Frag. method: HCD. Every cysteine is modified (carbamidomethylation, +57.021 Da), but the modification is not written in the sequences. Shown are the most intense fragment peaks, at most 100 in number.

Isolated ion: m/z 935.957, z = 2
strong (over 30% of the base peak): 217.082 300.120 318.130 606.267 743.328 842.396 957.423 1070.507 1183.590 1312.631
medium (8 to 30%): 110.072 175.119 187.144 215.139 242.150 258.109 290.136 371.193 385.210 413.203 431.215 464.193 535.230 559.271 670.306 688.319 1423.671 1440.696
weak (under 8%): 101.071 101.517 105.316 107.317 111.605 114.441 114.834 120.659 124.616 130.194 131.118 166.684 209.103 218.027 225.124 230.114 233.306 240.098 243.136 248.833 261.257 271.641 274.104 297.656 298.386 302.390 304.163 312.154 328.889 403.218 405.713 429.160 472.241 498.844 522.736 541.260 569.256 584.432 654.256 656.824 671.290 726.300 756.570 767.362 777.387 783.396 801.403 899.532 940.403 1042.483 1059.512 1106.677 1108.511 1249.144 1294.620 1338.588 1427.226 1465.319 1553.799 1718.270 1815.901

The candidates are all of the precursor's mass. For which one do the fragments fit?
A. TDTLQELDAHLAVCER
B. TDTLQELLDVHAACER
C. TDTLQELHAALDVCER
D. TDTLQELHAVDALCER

TDTLQELLDVHAACER, option B. Tally of matched b and y ions: 16 for A, 20 for B, 16 for C and 17 for D.

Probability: 99%
Peak annotations:
175.12 → y1
304.16 → y2
464.19 → y3
535.23 → y4
606.27 → y5
743.33 → y6
842.40 → y7
957.42 → y8
1070.51 → y9
1183.59 → y10
1312.63 → y11
656.82 → y11++
1440.70 → y12
777.39 → y13++
217.08 → b2
318.13 → b3
431.22 → b4
559.27 → b5
688.32 → b6
801.40 → b7
726.30 → y6-NH3
940.40 → y8-NH3
1294.62 → y11-H2O
1423.67 → y12-NH3
300.12 → b3-H2O
413.20 → b4-H2O
541.26 → b5-H2O
670.31 → b6-H2O
671.29 → b6-NH3
783.40 → b7-H2O
290.14 → a3
403.22 → a4
187.14 → internal TL-CO
209.10 → internal HA
215.14 → internal TL
225.12 → internal EL-H2O
230.11 → internal QE-CO
240.10 → internal QE-H2O
242.15 → internal LQ
243.14 → internal EL
258.11 → internal QE
371.19 → internal LQE
472.24 → internal TLQE
101.07 → Q immonium
110.07 → H immonium